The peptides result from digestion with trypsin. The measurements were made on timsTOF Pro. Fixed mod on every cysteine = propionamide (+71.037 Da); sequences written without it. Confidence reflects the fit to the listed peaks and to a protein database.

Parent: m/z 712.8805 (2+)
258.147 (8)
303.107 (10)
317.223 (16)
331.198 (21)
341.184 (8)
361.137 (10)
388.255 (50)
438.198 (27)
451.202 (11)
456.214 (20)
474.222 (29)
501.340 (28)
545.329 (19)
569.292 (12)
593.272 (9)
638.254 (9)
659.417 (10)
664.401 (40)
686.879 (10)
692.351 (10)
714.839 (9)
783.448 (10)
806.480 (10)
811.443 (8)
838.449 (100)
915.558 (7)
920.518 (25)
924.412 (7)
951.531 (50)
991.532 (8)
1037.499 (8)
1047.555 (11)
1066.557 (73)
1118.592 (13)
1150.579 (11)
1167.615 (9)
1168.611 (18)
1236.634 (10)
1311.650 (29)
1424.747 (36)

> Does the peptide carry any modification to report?
The answer is no.

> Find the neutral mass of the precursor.
Subtract 1.00728 from the m/z and multiply the result by 2: 1423.746 Da.

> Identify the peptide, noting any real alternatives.
LGSTDLCYIAAVK [secure, 99%]

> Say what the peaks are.
838.449: y7+ | 1066.557: y9+ | 388.255: y4+ | 951.531: y8+ | 664.401: y6+ | 1424.747: precursor+ | 474.222: b5+ | 1311.650: y12+ | 501.340: y5+ | 456.214: b5-H2O+ | 317.223: y3+ | 569.292: b6-H2O+ | 451.202: internal LCY | 1150.579: y10-NH3+ | 361.137: internal GSTD | 1236.634: y11-H2O+ | 1167.615: y10+ | 341.184: b4-H2O+ | 1037.499: b9+ | 258.147: b3+ | 924.412: b8+

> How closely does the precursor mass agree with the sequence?
A theoretical m/z of 712.8763 puts the error at +5.9 ppm.

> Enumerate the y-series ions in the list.
y3, y4, y5, y6, y7, y8, y9, y10 and y12.

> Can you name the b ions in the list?
b3, b5, b8 and b9.